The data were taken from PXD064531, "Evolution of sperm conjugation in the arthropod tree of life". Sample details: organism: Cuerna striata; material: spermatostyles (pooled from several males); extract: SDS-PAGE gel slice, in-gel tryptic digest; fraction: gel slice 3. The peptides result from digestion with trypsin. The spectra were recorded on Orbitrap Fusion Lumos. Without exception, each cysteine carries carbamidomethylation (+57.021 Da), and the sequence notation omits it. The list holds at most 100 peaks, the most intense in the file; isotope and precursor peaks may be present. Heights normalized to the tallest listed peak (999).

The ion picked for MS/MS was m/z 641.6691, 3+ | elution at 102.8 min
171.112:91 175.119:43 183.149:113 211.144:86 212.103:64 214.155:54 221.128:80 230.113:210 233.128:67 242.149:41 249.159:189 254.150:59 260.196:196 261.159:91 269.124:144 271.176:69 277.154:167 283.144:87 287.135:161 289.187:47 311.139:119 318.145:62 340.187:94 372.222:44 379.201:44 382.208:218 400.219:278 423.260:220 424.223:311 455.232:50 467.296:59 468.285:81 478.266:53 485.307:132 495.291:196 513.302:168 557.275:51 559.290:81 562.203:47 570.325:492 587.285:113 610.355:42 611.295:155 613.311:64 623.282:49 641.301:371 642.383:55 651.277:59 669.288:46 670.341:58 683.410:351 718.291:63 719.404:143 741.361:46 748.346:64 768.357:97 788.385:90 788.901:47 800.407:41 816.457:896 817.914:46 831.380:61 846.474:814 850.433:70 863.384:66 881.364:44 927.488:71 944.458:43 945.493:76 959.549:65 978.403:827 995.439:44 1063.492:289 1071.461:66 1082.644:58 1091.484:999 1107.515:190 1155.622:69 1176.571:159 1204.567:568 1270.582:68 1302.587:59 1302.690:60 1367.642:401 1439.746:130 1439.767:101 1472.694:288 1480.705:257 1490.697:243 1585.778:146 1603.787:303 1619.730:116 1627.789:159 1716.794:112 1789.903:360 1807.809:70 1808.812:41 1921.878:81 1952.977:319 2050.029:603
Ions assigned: y_2 260.196, y_4 2+ 261.159, y_6 719.404, y_7 816.457, y_8 945.493, y_10 1155.622, b_6 669.288, b_7 768.357, b_10 1107.515, b_11 1204.567, y_7-NH3 2+ 400.219, y_8-H2O 927.488, y_14-H2O 2+ 800.407, b_6-H2O 651.277, a_2 221.128
Best match: TFGYAEVPLEPPTNFLK
Conf.: good, 90%
Precursor error: +1.5 ppm; Share of listed intensity explained: 18%; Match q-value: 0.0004; Residues the ladder does not order: T1-E6, P8-L9, P12-T13, N14-F15, L16-K17